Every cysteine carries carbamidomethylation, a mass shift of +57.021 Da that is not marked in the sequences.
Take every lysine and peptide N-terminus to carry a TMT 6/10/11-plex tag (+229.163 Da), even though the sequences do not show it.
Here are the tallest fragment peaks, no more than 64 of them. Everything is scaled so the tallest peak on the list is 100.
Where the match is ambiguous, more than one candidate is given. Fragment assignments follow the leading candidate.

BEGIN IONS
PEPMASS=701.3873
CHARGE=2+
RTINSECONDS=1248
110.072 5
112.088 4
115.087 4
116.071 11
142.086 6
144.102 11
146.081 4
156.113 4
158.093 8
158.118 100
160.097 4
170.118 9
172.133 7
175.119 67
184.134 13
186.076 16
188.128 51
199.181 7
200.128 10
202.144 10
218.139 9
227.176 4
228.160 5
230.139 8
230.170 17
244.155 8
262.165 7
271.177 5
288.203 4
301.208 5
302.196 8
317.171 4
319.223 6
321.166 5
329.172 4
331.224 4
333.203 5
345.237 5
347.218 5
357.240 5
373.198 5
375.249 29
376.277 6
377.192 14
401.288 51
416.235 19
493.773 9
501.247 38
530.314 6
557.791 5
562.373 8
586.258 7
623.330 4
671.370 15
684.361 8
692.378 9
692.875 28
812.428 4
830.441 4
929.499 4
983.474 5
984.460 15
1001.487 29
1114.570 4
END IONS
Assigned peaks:
imm. R-17: 112.088
y1-17: 158.093
y1: 175.119
tag ion: 230.170
y2-17: 271.177
y2: 288.203
b1: 301.208
y3: 401.288
b2: 416.235
y8^2: 493.773
b7^2: 501.247
b8^2: 557.791
prec-18^2: 692.378
prec-17^2: 692.875
y7-18: 812.428
y7: 830.441
b7-18: 983.474
b7-17: 984.460
b7: 1001.487
b8: 1114.570
Likeliest peptide: ADRENADIIR
Probability correct: 99%
Modifications: only the fixed ones; Molecular formula: C55[13C]4H101N18[15N]O20; Calculated mass: 1400.7575 Da; Precursor error: +1.8 ppm; Intensity explained: 41%; Backbone bonds with an ion: 6 of 9; Organism: Mus musculus; Observed mass: 1400.760 Da; Order taken from the database: E4-D7

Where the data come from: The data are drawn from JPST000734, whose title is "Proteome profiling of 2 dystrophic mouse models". Organism: Mus musculus. Sample details: strain: C57BL/6 background; material: tibialis anterior muscle; health: mixed: healthy and Duchenne muscular dystrophy models; multiplexed genotypes: wild type, mdx, mdx52 (3 mice each); fraction: IEF fraction 45. The sample was digested using trypsin. MS/MS on Q Exactive, fragmentation by HCD.